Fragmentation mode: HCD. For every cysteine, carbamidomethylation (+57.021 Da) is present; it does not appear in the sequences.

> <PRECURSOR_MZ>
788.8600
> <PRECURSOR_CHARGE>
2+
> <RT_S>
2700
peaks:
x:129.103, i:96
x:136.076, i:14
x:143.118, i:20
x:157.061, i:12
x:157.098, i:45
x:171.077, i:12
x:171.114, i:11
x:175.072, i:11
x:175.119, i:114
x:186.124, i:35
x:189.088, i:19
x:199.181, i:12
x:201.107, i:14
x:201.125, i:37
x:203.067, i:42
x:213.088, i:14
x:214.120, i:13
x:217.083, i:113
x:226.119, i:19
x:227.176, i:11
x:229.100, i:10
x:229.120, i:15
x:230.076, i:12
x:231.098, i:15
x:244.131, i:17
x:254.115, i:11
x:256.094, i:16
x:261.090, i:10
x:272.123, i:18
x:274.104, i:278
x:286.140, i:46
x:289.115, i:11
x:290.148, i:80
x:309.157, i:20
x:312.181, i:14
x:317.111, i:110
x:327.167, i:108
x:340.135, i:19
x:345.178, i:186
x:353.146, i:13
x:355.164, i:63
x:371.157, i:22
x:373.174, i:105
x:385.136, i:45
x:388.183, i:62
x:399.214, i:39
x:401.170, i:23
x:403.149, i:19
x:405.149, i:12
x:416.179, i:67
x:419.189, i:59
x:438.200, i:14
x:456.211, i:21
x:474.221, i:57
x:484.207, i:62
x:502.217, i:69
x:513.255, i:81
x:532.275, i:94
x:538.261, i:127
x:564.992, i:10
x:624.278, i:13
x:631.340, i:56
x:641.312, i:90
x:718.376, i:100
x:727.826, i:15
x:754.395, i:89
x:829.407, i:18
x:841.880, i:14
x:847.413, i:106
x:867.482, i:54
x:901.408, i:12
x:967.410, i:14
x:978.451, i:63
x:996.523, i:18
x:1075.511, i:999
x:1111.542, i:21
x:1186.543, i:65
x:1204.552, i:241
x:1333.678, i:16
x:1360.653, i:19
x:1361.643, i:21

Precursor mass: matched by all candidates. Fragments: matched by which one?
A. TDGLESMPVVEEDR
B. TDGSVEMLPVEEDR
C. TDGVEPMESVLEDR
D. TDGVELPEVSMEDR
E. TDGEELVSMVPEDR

Answer: C

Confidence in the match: probable
Fragment matches: {"internal-GV-28": 129.103, "internal-GV": 157.098, "y1": 175.119, "a2": 189.088, "internal-PM-28": 201.107, "internal-VE-28": 201.125, "b2": 217.083, "internal-PM": 229.100, "internal-VE": 229.120, "b3-18": 256.094, "internal-ME": 261.090, "internal-DGV": 272.123, "b3": 274.104, "internal-GVE": 286.140, "y2": 290.148, "a4": 345.178, "b4-18": 355.164, "b4": 373.174, "internal-DGVE": 401.170, "y3": 419.189, "a5": 474.221, "b5-18": 484.207, "b5": 502.217, "y4": 532.275, "y9^2+": 538.261, "y5": 631.340, "y6": 718.376, "y7-18": 829.407, "y7": 847.413, "y8": 978.451, "y9": 1075.511, "y10-18": 1186.543, "y10": 1204.552, "y12": 1360.653}